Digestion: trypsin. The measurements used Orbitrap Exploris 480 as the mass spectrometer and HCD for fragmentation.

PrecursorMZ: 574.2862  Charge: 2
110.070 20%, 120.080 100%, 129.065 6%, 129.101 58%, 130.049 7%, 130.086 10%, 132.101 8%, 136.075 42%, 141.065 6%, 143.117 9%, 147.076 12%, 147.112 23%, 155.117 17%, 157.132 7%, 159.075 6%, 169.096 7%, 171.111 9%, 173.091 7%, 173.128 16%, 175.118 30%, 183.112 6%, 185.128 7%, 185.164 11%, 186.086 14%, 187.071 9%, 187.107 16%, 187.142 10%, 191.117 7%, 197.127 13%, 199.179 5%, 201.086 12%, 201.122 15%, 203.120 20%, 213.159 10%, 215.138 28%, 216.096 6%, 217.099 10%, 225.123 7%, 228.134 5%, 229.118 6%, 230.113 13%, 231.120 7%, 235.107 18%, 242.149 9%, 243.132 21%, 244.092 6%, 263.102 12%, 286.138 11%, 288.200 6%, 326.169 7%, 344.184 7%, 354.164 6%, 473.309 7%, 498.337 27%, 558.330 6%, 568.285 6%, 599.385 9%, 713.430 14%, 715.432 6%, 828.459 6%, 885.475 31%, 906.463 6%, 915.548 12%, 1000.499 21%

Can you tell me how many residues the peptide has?
10 residues long.

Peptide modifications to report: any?
None.

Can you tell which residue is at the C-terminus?
Arginine [R].

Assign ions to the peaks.
immonium F 120.080 | y8 885.475 | y1 175.118 | y4 498.337 | y9 1000.499 | a2 235.107 | y6 713.430 | b2 263.102 | y5 599.385 | y2 288.200 | y7 828.459

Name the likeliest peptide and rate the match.
1. FDGDNTPIIR: probable, 90%

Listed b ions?
b2.

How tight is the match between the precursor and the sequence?
Calculated m/z: 574.2907; error: -7.9 ppm.